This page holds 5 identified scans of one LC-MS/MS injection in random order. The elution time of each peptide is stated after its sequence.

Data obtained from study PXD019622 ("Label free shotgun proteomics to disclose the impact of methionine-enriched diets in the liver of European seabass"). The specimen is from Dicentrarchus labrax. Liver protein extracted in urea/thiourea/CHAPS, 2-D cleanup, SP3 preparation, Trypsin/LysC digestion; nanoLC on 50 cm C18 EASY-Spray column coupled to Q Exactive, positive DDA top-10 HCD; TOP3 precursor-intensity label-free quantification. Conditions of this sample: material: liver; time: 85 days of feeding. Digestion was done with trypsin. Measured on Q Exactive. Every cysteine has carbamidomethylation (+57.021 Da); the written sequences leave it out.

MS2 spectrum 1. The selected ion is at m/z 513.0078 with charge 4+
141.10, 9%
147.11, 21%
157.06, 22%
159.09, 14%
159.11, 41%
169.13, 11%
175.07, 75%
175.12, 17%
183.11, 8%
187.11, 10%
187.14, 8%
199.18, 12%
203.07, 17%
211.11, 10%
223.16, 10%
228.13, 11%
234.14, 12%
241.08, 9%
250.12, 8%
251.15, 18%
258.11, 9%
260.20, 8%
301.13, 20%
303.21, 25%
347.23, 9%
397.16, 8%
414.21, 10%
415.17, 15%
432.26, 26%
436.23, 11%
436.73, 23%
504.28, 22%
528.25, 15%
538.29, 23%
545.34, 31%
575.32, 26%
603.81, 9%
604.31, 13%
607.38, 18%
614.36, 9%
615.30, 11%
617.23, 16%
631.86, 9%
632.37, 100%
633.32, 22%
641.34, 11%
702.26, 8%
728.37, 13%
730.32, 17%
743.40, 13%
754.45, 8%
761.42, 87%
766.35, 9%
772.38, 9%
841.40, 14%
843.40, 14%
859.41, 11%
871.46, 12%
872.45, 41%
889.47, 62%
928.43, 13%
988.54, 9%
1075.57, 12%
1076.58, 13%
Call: DSNYHLLMSVQESLERK
ID confidence: very high, 99%
Fragment matches: 147.11 -> y1, 159.11 -> internal SV-CO, 175.07 -> a2, 187.11 -> internal SV, 203.07 -> b2, 223.16 -> internal HL-CO, 228.13 -> internal VQ, 251.15 -> internal HL, 258.11 -> internal QE, 301.13 -> internal YH, 303.21 -> y2, 414.21 -> internal YHL, 415.17 -> internal NYH, 432.26 -> y3, 436.23 -> y7-H2O^2+, 436.73 -> y7-NH3^2+, 528.25 -> internal NYHL, 538.29 -> y9^2+, 545.34 -> y4, 603.81 -> y10^2+, 604.31 -> y10^2+ 13C, 614.36 -> y5-H2O, 617.23 -> b5, 632.37 -> y5, 730.32 -> b6, 743.40 -> y6-H2O, 761.42 -> y6, 843.40 -> b7, 871.46 -> y7-H2O, 872.45 -> y7-NH3, 889.47 -> y7, 988.54 -> y8, 1075.57 -> y9, 1076.58 -> y9 13C
Retention time: 93.3 min

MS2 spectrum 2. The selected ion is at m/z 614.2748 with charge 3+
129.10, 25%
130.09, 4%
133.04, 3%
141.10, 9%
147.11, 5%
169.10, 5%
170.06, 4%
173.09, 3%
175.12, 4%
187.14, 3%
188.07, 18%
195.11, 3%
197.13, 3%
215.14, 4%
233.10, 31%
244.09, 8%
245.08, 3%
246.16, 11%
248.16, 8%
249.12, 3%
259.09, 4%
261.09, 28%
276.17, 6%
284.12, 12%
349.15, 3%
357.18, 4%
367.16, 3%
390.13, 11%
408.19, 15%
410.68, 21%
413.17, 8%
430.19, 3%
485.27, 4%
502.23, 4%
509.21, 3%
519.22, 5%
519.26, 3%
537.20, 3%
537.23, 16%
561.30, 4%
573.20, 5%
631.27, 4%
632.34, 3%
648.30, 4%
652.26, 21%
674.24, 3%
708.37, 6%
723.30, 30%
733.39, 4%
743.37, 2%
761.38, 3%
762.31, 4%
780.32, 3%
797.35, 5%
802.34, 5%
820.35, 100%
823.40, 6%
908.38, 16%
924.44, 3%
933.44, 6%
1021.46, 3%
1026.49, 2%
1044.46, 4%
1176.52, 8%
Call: MEEFKDQLPADECTK
ID confidence: very high, 99%
Fragment matches: 129.10 -> y1-H2O, 130.09 -> y1-NH3, 133.04 -> immonium C(cam), 141.10 -> internal PA-CO, 147.11 -> y1, 169.10 -> internal PA, 233.10 -> a2, 244.09 -> internal DQ, 245.08 -> internal DE, 248.16 -> y2, 259.09 -> internal EE, 261.09 -> b2, 276.17 -> internal FK, 284.12 -> internal PAD, 357.18 -> internal DQL, 390.13 -> b3, 408.19 -> y3, 410.68 -> y7^2+, 413.17 -> internal PADE, 485.27 -> internal KDQL, 502.23 -> b8-H2O^2+, 509.21 -> a4, 519.22 -> y4-H2O, 519.26 -> internal FKDQ, 537.20 -> b4, 537.23 -> y4, 573.20 -> internal PADEC, 652.26 -> y5, 674.24 -> internal PADECT, 723.30 -> y6, 762.31 -> b6-H2O, 780.32 -> b6, 802.34 -> y7-H2O, 820.35 -> y7, 908.38 -> b7, 933.44 -> y8, 1021.46 -> b8, 1044.46 -> y9-NH3, 1176.52 -> y10
Retention time: 48.1 min

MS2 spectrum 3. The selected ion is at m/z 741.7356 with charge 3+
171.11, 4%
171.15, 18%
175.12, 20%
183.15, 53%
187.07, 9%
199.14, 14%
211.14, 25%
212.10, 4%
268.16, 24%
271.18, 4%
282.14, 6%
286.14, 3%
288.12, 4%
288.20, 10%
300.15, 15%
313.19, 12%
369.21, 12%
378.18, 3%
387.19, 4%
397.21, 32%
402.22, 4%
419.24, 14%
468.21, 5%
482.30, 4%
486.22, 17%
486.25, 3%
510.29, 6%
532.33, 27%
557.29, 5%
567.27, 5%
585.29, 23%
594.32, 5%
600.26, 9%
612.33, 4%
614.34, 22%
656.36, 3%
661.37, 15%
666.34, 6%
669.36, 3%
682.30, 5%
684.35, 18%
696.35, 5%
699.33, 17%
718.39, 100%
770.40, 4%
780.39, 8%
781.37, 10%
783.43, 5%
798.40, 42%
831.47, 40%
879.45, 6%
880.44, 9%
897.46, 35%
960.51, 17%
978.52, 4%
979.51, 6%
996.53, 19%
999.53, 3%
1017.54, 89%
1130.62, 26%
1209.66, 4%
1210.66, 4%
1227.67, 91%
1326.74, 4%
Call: VVNPTTGEVVPLGELGEIMIR
ID confidence: high, 90%
Fragment matches: 171.11 -> internal LG, 171.15 -> a2, 175.12 -> y1, 183.15 -> internal PL-CO, 187.07 -> internal GE, 199.14 -> b2, 211.14 -> internal PL, 212.10 -> internal NP, 268.16 -> internal PLG, 271.18 -> y2-NH3, 282.14 -> internal PTT-H2O, 286.14 -> internal GEV, 288.12 -> internal TGE, 288.20 -> y2, 300.15 -> internal PTT, 313.19 -> b3, 387.19 -> internal TGEV, 397.21 -> internal PLGE, 402.22 -> y3-NH3, 419.24 -> y3, 486.22 -> internal PTTGE, 510.29 -> internal PLGEL, 532.33 -> y4, 585.29 -> internal PTTGEV, 594.32 -> b6-H2O, 612.33 -> b6, 614.34 -> y11^2+, 661.37 -> y5, 669.36 -> b7, 718.39 -> y6, 770.40 -> a8, 780.39 -> b8-H2O, 781.37 -> b8-NH3, 798.40 -> b8, 831.47 -> y7, 879.45 -> b9-H2O, 880.44 -> b9-NH3, 897.46 -> b9, 960.51 -> y8, 978.52 -> b10-H2O, 979.51 -> b10-NH3, 996.53 -> b10, 999.53 -> y9-H2O, 1017.54 -> y9, 1130.62 -> y10, 1209.66 -> y11-H2O, 1210.66 -> y11-H2O 13C, 1227.67 -> y11, 1326.74 -> y12
Retention time: 143.4 min

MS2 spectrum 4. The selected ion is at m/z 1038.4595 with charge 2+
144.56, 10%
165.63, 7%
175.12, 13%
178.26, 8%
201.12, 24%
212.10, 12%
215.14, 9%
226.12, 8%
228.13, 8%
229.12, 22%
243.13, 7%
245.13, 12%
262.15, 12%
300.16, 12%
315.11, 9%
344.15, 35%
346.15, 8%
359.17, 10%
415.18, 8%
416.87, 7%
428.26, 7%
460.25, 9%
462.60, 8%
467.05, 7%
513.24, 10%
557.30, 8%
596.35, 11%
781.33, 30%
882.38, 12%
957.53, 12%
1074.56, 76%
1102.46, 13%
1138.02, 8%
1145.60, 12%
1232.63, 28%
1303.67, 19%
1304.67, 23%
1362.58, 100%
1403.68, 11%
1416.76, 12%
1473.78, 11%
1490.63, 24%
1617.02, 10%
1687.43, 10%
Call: DLDLEGAPYGYTPFCDSR
ID confidence: very high, 99%
Fragment matches: 175.12 -> y1, 201.12 -> a2, 215.14 -> internal LE-CO, 226.12 -> internal GAP, 229.12 -> b2, 243.13 -> internal LE, 262.15 -> y2, 300.16 -> internal LEG, 344.15 -> b3, 359.17 -> y3-H2O, 415.18 -> internal DLEG, 781.33 -> y6, 882.38 -> y7, 1102.46 -> y9, 1362.58 -> y11, 1490.63 -> y13
Likely interfering peptide: FPNPFGLASAPPTTSTAMIR [z=2] - 245.13 -> b2, 1074.56 -> y10, 1145.60 -> y11, 1232.63 -> y12, 1303.67 -> y13, 1416.76 -> y14, 1473.78 -> y15
Retention time: 125.6 min

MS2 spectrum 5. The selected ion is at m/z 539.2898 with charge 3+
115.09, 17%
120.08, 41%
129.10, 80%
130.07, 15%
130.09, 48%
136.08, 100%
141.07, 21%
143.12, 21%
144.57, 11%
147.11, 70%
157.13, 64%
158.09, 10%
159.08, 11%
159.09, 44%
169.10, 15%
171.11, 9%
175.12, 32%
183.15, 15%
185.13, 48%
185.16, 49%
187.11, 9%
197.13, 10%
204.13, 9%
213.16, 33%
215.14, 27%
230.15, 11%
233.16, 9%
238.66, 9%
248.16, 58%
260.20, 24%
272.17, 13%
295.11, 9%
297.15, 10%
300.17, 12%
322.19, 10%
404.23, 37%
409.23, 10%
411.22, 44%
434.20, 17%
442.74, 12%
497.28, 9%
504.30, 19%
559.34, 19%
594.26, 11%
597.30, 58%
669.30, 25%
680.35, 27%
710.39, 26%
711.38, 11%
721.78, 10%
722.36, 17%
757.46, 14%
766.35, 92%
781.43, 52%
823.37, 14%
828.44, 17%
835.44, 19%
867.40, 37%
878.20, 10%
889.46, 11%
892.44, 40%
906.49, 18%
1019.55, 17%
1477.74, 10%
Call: KNLHGDGIAIWYTK
ID confidence: very high, 99%
Fragment matches: 129.10 -> y1-H2O, 130.09 -> y1-NH3, 136.08 -> immonium Y, 147.11 -> y1, 159.09 -> immonium W, 230.15 -> y2-H2O, 248.16 -> y2, 411.22 -> y3, 597.30 -> y4, 710.39 -> y5, 722.36 -> b7, 781.43 -> y6, 835.44 -> b8, 906.49 -> b9, 1019.55 -> b10
Retention time: 52.4 min